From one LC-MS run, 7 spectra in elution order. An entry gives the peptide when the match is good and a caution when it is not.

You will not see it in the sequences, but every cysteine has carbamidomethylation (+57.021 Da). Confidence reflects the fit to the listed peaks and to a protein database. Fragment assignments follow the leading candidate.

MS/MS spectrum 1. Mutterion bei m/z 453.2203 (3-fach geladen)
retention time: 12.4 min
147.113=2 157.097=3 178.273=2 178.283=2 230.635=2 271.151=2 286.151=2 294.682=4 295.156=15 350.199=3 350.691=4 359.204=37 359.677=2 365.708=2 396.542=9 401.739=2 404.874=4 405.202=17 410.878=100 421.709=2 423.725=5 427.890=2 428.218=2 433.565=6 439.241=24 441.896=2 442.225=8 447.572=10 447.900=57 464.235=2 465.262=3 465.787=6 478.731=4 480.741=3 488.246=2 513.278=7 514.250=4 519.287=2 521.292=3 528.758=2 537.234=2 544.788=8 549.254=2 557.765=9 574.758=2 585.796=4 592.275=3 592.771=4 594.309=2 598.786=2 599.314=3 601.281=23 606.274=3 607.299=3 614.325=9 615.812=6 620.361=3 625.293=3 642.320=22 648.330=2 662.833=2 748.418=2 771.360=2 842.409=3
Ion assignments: 147.11: y1, 157.10: b1, 421.71: y7^2, 478.73: y8^2, 514.25: y9^2, 519.29: y4, 549.25: y10-NH3^2, 557.77: y10^2, 592.28: y11-H2O^2, 592.77: y11-NH3^2, 601.28: y11^2, 606.27: b11^2, 648.33: y5, 842.41: y7
ID: (carb)-LSSANGHEERSK 40% or none of these 60%

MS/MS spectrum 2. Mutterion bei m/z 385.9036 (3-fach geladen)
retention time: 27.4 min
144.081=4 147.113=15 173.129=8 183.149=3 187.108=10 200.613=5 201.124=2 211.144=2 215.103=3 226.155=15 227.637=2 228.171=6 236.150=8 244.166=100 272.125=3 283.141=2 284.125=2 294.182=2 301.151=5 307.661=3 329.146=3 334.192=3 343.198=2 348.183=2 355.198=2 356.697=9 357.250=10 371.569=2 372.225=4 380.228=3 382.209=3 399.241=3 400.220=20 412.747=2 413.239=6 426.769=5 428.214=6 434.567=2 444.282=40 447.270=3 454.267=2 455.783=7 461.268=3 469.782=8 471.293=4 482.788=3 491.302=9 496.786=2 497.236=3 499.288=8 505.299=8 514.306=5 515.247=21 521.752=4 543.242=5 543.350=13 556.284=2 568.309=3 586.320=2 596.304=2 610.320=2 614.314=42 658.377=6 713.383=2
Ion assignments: 147.11: y1, 201.12: y2-NH3, 348.18: b5-NH3^2, 356.70: b5^2, 380.23: precursor-NH3^3, 413.24: b6^2, 461.27: b7-NH3^2, 469.78: b7^2, 496.79: b8-NH3^2, 505.30: b8^2, 556.28: b4
ID: (carb)-RQLDRIIAK 30% or none of these 70%

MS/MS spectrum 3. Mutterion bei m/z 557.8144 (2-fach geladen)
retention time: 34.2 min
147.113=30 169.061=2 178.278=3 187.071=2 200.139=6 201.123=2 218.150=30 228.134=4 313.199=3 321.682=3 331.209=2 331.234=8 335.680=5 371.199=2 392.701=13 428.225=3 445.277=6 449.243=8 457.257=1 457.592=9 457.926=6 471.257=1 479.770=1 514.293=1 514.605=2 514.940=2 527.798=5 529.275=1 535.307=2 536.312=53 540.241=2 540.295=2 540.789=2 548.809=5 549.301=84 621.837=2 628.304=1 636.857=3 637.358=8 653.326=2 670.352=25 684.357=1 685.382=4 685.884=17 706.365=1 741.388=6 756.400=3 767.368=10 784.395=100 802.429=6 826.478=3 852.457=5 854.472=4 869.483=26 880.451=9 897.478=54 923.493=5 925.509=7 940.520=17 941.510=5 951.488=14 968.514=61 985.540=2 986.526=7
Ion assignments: 147.11: y1, 200.14: y2-H2O, 201.12: y2-NH3, 218.15: y2, 228.13: IN internal, 313.20: b2, 331.23: y3, 335.68: b5^2, 392.70: b6^2, 428.23: b3, 445.28: y4, 449.24: b7^2, 471.26: y8-NH3^2, 479.77: y8^2, 540.24: b4-NH3, 548.81: precursor-H2O^2, 549.30: precursor-NH3^2, 653.33: b5-NH3, 670.35: b5, 756.40: a6, 767.37: b6-NH3, 784.40: b6, 802.43: y7, 869.48: a7, 880.45: b7-NH3, 897.48: b7, 940.52: y8-H2O, 941.51: y8-NH3, 951.49: b8-NH3, 968.51: b8
ID: (carb)-LRDEINLAK 80% or none of these 20%

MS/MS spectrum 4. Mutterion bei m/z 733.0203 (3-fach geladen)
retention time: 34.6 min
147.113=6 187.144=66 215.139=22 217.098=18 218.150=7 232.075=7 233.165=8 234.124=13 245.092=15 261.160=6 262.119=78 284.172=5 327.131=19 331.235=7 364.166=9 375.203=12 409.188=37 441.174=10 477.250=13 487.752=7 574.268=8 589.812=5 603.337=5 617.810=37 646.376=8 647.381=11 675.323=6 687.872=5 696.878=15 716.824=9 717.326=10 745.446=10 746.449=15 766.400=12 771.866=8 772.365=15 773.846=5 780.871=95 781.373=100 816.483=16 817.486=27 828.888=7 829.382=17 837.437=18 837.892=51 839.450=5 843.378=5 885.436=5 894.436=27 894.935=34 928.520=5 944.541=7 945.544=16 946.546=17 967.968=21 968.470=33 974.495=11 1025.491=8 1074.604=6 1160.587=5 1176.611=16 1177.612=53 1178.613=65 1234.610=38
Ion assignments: 147.11: y1, 233.17: FL-CO internal, 234.12: a2, 245.09: b2-NH3, 261.16: FL internal, 262.12: b2, 284.17: y2, 327.13: PND internal, 375.20: NFL internal, 409.19: b3, 441.17: NPND internal, 487.75: y7^2, 603.34: y4, 617.81: y9^2, 675.32: y10^2, 766.40: y5, 771.87: y12-H2O^2, 772.37: y12-NH3^2, 780.87: y12^2, 781.37: y12^2 iso1, 828.89: y13-H2O^2, 829.38: y13-NH3^2, 837.44: y6, 837.89: y13^2, 885.44: y14-H2O^2, 894.44: y14^2, 894.94: y14^2 iso1, 967.97: y15^2, 968.47: y15^2 iso1, 974.50: y7, 1234.61: y9
ID: FNFLNPNDPYHAYYRHK picked at isotope +1 99%
Calculated mass: 2195.0337 Da; Explained intensity: 60%

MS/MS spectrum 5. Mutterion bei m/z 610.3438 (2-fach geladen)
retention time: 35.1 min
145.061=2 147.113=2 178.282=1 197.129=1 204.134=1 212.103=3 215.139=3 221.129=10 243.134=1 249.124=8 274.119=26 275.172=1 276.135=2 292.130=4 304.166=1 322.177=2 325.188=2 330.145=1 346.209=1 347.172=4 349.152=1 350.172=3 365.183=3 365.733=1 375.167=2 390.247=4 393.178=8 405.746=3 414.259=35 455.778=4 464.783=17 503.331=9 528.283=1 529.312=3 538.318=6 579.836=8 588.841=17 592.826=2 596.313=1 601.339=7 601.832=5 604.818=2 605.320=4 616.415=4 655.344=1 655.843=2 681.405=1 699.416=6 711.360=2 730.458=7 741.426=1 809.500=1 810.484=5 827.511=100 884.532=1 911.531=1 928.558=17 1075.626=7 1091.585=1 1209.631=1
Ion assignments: 145.06: b1, 147.11: y1, 212.10: PN internal, 221.13: FT-CO internal, 249.12: FT internal, 274.12: b2-H2O, 292.13: b2, 325.19: PNI internal, 365.18: a3, 365.73: y6^2, 375.17: b3-H2O, 390.25: y3, 393.18: b3, 405.75: y7-NH3^2, 414.26: y7^2, 455.78: y8-H2O^2, 464.78: y8^2, 503.33: y4, 528.28: b9-H2O^2, 529.31: y9-H2O^2, 538.32: y9^2, 601.34: precursor-H2O^2, 601.83: precursor-NH3^2, 616.42: y5, 681.41: PNIISR internal, 730.46: y6, 809.50: y7-H2O, 810.48: y7-NH3, 827.51: y7, 911.53: y8-NH3, 928.56: y8, 1075.63: y9
ID: (carb)-TFTPNIISRK 90%
Calculated mass: 1218.6721 Da; Explained intensity: 81%

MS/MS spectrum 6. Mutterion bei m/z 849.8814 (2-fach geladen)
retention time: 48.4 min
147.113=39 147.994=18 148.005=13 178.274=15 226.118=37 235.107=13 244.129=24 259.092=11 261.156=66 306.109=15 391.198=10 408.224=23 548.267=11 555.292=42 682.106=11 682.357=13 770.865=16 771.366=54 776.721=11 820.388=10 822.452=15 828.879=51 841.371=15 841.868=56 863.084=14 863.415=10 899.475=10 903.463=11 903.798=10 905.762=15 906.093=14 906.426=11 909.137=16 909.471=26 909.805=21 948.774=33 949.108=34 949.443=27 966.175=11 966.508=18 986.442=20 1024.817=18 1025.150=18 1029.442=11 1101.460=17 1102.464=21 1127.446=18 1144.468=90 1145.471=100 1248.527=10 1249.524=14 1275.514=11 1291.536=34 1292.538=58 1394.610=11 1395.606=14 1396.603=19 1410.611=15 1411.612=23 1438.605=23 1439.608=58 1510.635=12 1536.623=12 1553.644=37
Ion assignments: 147.11: y1, 244.13: y2-NH3, 261.16: y2, 306.11: b2, 391.20: y3-NH3, 408.22: y3, 555.29: y4, 770.87: y11^2, 841.37: precursor-NH3^2, 1029.44: b7, 1127.45: b8-NH3, 1144.47: b8, 1145.47: b8 iso1, 1291.54: b9, 1410.61: a10, 1411.61: a10 iso1, 1438.61: b10
ID: (carb)-DFYQREFDFFNK 80% or none of these 20%

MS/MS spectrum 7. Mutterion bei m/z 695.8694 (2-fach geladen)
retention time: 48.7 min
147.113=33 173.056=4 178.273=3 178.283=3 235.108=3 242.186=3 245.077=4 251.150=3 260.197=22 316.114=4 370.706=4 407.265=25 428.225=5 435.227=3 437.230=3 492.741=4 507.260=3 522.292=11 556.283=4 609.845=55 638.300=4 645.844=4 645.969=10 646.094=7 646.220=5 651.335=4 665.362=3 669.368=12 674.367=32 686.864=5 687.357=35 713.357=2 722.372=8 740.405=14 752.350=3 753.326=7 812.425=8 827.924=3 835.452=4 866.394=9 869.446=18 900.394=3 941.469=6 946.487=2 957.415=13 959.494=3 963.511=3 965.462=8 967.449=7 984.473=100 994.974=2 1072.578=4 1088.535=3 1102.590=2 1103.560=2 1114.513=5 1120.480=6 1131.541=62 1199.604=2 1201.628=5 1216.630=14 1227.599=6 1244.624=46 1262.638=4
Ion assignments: 147.11: y1, 173.06: b1, 242.19: y2-H2O, 245.08: ED internal, 260.20: y2, 316.11: AED internal, 370.71: b6^2, 407.27: y3, 428.23: b3, 435.23: b7^2, 492.74: b8^2, 522.29: y4, 556.28: b4, 609.85: y10^2, 651.34: y5, 669.37: b5, 686.86: precursor-H2O^2, 687.36: precursor-NH3^2, 722.37: y6, 740.41: b6, 835.45: y7, 869.45: b7, 946.49: y8-NH3, 963.51: y8, 967.45: b8-NH3, 984.47: b8, 1102.59: y9-NH3, 1114.51: b9-NH3, 1131.54: b9, 1216.63: a10, 1227.60: b10-NH3, 1244.62: b10
ID: (carb)-EVRQLAEDFLK 85% or none of these 15%
Calculated mass: 1389.7252 Da; Explained intensity: 75%

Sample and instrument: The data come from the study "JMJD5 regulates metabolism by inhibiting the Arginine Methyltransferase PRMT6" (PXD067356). Organisms in this study: Homo sapiens and Mus musculus. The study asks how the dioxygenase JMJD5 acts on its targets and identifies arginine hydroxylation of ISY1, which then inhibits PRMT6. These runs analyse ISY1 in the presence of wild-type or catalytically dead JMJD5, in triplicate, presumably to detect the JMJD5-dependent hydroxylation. Recorded for this sample: genotype: JMJD5 catalytically dead mutant. Digestion enzyme: trypsin. The mass spectrometer used was Orbitrap Fusion Lumos, with HCD as the fragmentation method.